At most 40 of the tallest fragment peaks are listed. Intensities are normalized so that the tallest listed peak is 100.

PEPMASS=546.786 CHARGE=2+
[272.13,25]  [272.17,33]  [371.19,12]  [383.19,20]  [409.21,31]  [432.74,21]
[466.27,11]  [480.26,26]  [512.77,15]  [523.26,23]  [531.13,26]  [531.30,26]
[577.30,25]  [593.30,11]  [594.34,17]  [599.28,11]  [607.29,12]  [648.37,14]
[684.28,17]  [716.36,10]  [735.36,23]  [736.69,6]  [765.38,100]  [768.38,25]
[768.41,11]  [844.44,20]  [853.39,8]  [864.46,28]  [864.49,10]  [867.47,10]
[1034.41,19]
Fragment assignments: {"internal VVGD": 371.19, "y7^2": 383.19, "y3": 409.21, "y8^2": 432.74, "y4": 480.26, "y7": 765.38, "y8": 864.46}
Sequence: EVVGDLAYAR, probability 0.90
PTMs: none | Molecular formula: C48H77N13O16 | Theoretical neutral mass: 1091.5611 Da | Intensity explained: 37% | Protein match: histidine kinase (CCNA_03154, A0A0H3CBJ9) | Organism: Caulobacter vibrioides | Neutral mass: 1091.557 Da | Order not fixed by the main ion series: E1-V2, G4-L6, Y8-R10

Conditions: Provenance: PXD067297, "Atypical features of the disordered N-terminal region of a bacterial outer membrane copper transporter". The sample was obtained from Caulobacter vibrioides NA1000. Sample details: strain: NA1000; medium: PYE. Protease for the digest: trypsin. Analysis was carried out on timsTOF Pro.